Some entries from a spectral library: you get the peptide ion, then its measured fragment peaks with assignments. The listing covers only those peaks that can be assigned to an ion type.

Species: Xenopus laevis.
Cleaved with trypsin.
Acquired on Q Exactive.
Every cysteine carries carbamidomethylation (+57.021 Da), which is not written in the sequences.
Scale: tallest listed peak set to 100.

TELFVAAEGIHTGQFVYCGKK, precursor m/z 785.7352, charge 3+
171.113 4 int(VA)
186.123 6 int(GK)
201.086 4 int(AE)
203.103 58 a2
213.086 4 b2-H2O
231.097 100 b2
233.164 19 int(LF-CO)
239.113 5 int(HT)
242.149 4 int(VAA)
251.149 4 int(IH)
261.160 13 int(LF)
318.180 4 int(FVA)
324.101 4 int(YC)
326.171 5 b3-H2O
332.230 5 y3
344.181 37 b3
360.229 4 int(LFV)
369.187 4 y6-NH3++
491.253 4 b4
492.260 12 y4
655.314 6 y5
747.873 4 y13++
754.384 5 y6
1013.534 5 b10-H2O
1086.533 17 y9
1187.584 17 y10
1324.644 16 y11
1494.743 10 y13
Match probability: 99%